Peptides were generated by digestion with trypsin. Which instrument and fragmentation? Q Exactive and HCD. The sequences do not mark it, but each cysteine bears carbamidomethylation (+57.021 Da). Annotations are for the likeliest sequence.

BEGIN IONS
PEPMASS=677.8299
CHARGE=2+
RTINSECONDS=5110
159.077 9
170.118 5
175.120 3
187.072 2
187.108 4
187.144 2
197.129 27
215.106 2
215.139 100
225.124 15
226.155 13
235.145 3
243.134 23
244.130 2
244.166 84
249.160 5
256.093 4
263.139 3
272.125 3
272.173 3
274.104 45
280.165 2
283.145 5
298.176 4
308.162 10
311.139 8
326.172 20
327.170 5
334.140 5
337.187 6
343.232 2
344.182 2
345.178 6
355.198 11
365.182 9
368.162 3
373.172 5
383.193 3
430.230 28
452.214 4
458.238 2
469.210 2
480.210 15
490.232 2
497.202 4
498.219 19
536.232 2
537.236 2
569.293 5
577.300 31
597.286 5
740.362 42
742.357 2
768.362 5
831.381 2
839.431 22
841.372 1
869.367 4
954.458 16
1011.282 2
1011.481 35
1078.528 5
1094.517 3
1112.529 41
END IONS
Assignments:
244.166 → y2
430.230 → y4
577.300 → y5
740.362 → y6
839.431 → y7
954.458 → y8
1011.481 → y9
1112.529 → y10
243.134 → b2
344.182 → b3
226.155 → y2-H2O
355.198 → y3-H2O
1094.517 → y10-H2O
225.124 → b2-H2O
326.172 → b3-H2O
383.193 → b4-H2O
498.219 → b5-H2O
597.286 → b6-H2O
215.139 → a2
159.077 → int TG
187.072 → int GE
235.145 → int VY-CO
256.093 → int TGD-H2O
263.139 → int VY
272.125 → int GDV
274.104 → int TGD
283.145 → int YF-CO
311.139 → int YF
334.140 → int FGE
368.162 → int YFG
373.172 → int TGDV
497.202 → int YFGE
First choice: ELTGDVYFGEPK - 0.99
Mass error: +0.0 ppm; Bond coverage: 8 of 11; Observed mass: 1353.645 Da; Order not fixed by the main ion series: E1-L2, G9-E10, P11-K12